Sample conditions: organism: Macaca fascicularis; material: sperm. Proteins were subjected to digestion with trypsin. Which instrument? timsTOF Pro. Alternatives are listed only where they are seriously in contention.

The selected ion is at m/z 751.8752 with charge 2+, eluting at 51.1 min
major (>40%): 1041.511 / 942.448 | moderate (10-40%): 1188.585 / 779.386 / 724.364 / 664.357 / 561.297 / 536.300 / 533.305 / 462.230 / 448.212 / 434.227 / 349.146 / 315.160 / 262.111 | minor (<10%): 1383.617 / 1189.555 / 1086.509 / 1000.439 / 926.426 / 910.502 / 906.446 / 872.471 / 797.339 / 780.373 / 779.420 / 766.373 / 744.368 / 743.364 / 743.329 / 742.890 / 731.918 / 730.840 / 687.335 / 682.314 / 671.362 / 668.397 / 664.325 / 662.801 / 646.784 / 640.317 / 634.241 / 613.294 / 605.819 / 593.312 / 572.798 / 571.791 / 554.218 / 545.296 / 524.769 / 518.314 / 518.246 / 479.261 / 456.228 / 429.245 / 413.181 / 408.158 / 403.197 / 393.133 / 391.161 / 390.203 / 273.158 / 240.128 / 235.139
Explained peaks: b3+ at 315.160, SNF internal at 349.146, y6++ at 390.203, SNFV internal at 448.212, b4+ at 462.230, a5+ at 533.305, y4+ at 536.300, YDQF internal at 554.218, b5+ at 561.297, y5+ at 664.357, b6+ at 724.364, p-NH3++ at 743.364, y6+ at 779.386, y7+ at 942.448, y8+ at 1041.511, y9+ at 1188.585
Putative peptide: ISNFVYDQFIEK
Posterior probability: 0.99
Formula: C71H103N15O21 | Monoisotopic mass: 1501.7453 Da | Bonds covered: 6 of 11 | Precursor neutral mass: 1501.736 Da | Stretches of unproven order: I1-N3, F9-K12